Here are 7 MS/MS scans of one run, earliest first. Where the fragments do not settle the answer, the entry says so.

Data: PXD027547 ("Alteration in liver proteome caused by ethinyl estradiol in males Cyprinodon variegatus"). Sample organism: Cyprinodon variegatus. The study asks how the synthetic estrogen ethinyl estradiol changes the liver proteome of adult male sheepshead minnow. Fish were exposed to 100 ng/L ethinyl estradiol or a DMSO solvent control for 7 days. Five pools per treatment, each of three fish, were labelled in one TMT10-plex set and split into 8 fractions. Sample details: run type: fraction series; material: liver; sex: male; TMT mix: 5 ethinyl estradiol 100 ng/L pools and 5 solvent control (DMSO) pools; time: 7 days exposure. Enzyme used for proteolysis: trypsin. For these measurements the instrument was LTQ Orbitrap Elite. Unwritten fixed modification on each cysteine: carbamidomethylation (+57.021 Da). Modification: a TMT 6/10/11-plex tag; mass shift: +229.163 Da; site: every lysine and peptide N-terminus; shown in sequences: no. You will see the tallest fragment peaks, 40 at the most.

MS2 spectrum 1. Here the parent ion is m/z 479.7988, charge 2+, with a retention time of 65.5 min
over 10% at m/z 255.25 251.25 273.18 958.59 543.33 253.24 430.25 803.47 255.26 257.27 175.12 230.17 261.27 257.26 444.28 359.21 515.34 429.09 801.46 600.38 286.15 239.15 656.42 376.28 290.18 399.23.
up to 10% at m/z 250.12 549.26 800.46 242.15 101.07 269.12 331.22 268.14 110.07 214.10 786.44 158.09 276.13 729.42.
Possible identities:
- EALLAGR: 70%
- none of these: 30%
Assignments: y1 175.12 | y6 600.38 | b1 359.21 | b2 430.25 | b3 543.33 | b4 656.42 | y1-NH3 158.09 | y3-NH3 286.15 | y4-NH3 399.23 | a1 331.22 | a3 515.34 | precursor 958.59 | int. LAG 242.15 | intact tag 230.17

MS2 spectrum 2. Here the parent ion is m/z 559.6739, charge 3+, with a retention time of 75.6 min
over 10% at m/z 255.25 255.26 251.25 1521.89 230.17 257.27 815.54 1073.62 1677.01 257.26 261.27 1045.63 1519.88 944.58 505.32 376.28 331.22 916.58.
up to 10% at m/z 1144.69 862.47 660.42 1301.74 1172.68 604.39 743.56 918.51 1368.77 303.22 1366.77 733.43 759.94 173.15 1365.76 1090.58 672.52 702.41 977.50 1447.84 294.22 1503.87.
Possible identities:
- VKEEEVEK: 80%
- none of these: 20%
Assignments: y1 376.28 | y2 505.32 | y3 604.39 | y4 733.43 | y5 862.47 | b3 815.54 | b4 944.58 | b5 1073.62 | b6 1172.68 | b7 1301.74 | a4 916.58 | a5 1045.63 | a6 1144.69 | precursor 1677.01 | intact tag 230.17

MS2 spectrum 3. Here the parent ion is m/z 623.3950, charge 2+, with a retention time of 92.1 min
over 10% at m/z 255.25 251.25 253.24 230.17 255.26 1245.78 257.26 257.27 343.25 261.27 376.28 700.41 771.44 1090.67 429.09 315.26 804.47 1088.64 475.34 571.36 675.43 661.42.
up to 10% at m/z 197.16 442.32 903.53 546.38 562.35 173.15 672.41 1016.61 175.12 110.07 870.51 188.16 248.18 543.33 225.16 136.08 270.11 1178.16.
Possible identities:
- LVEEAVK: 90%
Assignments: y1 376.28 | y2 475.34 | y3 546.38 | y4 675.43 | y5 804.47 | y6 903.53 | b1 343.25 | b2 442.32 | b3 571.36 | b4 700.41 | b5 771.44 | b6 870.51 | a1 315.26 | a4 672.41 | precursor 1245.78 | intact tag 230.17

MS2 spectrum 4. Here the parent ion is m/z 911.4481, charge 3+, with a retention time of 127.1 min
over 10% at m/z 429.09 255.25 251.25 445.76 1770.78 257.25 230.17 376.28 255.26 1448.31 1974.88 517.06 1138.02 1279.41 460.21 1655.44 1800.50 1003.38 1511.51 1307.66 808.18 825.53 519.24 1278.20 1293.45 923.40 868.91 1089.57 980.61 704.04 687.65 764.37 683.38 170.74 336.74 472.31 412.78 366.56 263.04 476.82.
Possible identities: none found

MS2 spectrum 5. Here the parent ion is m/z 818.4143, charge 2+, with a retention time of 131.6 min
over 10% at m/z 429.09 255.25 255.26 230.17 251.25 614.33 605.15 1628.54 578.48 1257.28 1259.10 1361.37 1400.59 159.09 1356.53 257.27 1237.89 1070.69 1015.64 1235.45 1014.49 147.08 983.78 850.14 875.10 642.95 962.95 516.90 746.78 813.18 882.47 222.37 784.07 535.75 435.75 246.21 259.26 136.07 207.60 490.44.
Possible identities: no confident match

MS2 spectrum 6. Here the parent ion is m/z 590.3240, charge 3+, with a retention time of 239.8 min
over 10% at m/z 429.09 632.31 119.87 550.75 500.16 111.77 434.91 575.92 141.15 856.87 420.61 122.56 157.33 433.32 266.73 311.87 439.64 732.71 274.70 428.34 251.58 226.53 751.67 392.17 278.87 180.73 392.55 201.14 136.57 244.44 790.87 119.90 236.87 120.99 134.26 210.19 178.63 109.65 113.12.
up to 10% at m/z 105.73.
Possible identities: unidentified

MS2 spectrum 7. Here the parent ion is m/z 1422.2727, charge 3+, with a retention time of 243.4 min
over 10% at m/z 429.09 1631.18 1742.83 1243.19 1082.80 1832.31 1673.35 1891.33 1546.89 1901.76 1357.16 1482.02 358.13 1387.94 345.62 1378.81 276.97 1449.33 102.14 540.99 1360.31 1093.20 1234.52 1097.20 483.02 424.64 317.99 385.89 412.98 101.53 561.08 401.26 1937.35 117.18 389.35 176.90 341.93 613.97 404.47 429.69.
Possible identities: not identified